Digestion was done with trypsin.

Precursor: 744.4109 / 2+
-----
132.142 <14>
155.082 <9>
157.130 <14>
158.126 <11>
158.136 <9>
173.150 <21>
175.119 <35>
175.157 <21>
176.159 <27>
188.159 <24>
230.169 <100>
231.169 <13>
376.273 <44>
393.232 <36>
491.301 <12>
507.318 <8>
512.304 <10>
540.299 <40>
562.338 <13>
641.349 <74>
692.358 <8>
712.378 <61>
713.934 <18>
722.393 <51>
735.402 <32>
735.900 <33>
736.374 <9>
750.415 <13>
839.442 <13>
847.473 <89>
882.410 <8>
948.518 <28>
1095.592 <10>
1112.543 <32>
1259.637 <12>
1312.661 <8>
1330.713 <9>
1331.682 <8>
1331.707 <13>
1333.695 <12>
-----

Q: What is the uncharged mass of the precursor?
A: Applying (m/z − 1.00728) × 2 yields 1486.807 Da.

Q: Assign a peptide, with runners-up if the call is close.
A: [TMT6plex]-YFTPTSADK[TMT6plex] 99%

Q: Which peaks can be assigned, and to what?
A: [(230.169, "tag ion"), (847.473, "y(6)"), (641.349, "b(3)"), (376.273, "y(1)"), (540.299, "b(2)"), (393.232, "b(1)"), (735.900, "p-NH3(2+)"), (1112.543, "b(8)"), (735.402, "p-H2O(2+)"), (948.518, "y(7)"), (839.442, "b(5)"), (750.415, "y(5)"), (562.338, "y(3)"), (491.301, "y(2)"), (1095.592, "y(8)"), (512.304, "a(2)")]

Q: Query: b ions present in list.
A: b1, b2, b3, b5 and b8.

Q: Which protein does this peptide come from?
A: (2Fe-2S)-binding protein (HaLaN_17394, A0A699ZL47, Haematococcus lacustris), residues 311 to 319; number of other genes with the same peptide: 1.

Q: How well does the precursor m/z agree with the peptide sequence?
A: Computed m/z 744.4109, giving -0.1 ppm error.